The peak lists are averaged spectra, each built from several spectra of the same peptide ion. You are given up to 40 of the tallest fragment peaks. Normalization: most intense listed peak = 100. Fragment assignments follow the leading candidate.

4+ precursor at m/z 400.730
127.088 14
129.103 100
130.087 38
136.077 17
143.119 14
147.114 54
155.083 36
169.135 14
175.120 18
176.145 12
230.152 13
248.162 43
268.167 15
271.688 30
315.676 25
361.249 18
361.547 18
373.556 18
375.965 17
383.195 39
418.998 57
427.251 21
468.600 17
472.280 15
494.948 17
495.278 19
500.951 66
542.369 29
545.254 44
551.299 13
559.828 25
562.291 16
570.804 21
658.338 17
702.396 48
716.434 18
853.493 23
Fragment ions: 147.114 -> y1; 248.162 -> y2; 361.249 -> y3; 716.434 -> y6; 853.493 -> y7; 427.251 -> y7²⁺; 559.828 -> y9²⁺; 373.556 -> y9³⁺; 702.396 -> y12²⁺; 468.600 -> y12³⁺; 500.951 -> y13³⁺; 375.965 -> y13⁴⁺; 129.103 -> y1-H2O; 130.087 -> y1-NH3; 230.152 -> y2-H2O; 472.280 -> y4-NH3; 169.135 -> a2; 127.088 -> int PG-CO; 155.083 -> int PG; 268.167 -> int PGL; 383.195 -> int PGLD
ID: VPGLDHKHNLQITK - 99%
Cleavages seen: 8 of 13
Source protein: Glucose-6-phosphate 1-dehydrogenase (zwf, P0AC53)
Protein positions: 390-403
Species: Escherichia coli

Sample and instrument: Sample: Escherichia coli. Fragmentation type: HCD.